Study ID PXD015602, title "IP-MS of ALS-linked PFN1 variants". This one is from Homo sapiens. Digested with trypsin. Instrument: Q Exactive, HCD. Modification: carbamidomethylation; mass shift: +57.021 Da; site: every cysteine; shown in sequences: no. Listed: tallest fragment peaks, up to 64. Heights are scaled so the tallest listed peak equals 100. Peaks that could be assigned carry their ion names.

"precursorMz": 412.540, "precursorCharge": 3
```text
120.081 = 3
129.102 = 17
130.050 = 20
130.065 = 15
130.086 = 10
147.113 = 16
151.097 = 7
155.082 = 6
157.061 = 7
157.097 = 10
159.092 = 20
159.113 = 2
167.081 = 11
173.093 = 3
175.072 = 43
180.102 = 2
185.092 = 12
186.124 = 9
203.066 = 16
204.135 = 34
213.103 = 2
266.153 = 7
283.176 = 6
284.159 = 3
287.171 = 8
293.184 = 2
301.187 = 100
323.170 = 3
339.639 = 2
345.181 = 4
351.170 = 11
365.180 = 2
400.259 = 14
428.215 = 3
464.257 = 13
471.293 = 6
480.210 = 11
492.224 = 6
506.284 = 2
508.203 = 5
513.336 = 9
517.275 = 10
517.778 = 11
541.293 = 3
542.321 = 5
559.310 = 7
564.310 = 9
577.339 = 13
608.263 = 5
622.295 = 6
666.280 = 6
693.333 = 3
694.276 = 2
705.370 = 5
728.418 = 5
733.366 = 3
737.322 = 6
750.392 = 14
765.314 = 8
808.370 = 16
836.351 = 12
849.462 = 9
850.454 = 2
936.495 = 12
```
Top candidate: unassigned
Measured neutral mass: 1234.598 Da